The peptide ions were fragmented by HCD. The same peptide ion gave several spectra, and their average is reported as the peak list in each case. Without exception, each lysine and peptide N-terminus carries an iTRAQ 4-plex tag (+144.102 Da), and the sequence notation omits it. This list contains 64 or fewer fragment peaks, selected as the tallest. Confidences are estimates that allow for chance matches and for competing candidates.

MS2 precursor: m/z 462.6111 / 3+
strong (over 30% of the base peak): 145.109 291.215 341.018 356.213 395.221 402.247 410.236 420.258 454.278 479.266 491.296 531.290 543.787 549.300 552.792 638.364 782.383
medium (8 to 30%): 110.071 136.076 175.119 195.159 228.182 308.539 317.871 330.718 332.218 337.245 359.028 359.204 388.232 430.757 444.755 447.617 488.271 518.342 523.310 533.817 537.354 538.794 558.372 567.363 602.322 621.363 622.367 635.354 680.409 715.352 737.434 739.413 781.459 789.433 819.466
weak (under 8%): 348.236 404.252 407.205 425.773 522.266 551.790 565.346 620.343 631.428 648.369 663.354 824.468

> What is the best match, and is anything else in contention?
KVMGDIYK
Conf.: firm, 99%
Alternative assignments: none

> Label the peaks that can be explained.
imm Y 136.076
whole tag 145.109
y1 291.215
b5++ 410.236
y2 454.278
y3 567.363
y5 739.413
b5 819.466

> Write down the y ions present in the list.
y1, y2, y3 and y5.